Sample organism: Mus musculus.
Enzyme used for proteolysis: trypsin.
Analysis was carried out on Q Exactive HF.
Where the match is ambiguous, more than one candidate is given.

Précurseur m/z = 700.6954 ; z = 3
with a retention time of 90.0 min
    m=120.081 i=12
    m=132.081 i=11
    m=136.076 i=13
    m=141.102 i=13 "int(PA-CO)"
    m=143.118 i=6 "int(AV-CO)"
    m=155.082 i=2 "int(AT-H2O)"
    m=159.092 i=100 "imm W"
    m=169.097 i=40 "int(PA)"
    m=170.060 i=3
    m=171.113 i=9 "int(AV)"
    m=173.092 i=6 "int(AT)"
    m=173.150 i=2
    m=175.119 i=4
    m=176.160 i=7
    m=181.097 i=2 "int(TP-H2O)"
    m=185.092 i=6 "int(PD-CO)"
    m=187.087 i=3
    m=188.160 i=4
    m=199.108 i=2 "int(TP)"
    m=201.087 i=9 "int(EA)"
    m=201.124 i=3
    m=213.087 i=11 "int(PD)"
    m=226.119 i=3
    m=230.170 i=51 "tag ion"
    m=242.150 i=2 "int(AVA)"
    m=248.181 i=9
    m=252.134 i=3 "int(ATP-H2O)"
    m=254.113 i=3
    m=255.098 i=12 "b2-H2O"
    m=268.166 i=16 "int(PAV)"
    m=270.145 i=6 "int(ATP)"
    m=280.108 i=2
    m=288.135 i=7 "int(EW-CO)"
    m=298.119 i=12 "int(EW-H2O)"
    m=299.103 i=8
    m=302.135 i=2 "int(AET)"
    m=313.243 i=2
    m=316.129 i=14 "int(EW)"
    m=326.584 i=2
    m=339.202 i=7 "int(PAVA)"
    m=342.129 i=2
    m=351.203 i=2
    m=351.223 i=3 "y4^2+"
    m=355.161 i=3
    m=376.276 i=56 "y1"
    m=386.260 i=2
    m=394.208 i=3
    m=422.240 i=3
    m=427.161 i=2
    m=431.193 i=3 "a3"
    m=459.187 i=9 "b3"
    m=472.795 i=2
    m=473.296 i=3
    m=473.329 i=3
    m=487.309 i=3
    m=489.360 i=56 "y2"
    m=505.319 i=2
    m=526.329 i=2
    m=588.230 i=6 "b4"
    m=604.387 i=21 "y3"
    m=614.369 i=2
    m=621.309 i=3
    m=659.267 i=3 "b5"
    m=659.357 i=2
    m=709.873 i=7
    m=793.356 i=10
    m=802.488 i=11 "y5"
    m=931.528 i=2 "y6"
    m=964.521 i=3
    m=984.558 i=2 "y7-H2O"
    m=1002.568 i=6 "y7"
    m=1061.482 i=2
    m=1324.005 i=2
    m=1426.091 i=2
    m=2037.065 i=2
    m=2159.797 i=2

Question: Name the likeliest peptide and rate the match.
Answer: (ac)-TEWEAATPAVAETPDIK(tmt) 0.99

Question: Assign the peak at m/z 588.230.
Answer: That's b4 at m/z 588.230, in other words the first 4 residues (TEWE), charge 1+.

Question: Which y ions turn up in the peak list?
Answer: y1, y2, y3, y4, y5, y6 and y7.